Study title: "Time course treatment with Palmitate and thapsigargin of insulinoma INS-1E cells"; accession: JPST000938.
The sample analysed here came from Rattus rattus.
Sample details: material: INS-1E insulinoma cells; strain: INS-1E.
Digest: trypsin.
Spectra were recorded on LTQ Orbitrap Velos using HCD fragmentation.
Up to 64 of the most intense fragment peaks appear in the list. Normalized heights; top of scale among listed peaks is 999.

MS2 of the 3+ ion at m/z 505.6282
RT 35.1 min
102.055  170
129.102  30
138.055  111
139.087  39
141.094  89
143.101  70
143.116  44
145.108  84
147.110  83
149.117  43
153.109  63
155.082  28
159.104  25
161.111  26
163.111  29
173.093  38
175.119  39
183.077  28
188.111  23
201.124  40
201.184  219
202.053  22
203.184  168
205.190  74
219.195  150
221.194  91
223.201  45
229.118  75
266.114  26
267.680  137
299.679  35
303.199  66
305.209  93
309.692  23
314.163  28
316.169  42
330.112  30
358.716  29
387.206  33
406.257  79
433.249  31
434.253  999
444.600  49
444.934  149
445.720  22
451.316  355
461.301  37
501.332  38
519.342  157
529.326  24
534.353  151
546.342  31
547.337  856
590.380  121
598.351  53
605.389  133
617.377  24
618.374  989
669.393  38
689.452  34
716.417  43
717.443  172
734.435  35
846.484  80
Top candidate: [iTRAQ8plex]-ELAVEAM[Oxidation]K[iTRAQ8plex] (0.99)
Theoretical neutral mass: 1513.8635 Da
Explained intensity: 67%
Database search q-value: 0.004
From protein: Filamin binding LIM protein 1 (Fblim1, A0ABK0LP70)
Position in protein: 373-380
Neutral mass: 1513.863 Da
Peak identities:
y1 451.32
y2 598.35
y2²⁺ 299.68
y3 669.39
b1 434.25
b2 547.34
b3 618.37
b4 717.44
b5 846.48
y2-CH4SO 534.35
y2-CH4SO²⁺ 267.68
y3-CH4SO 605.39
y4-CH4SO 734.44
b2-H2O 529.33
a1 406.26
a2 519.34
a3 590.38
a4 689.45
internal VE-CO 201.12
internal VE 229.12
E immonium 102.06
tag ion 305.21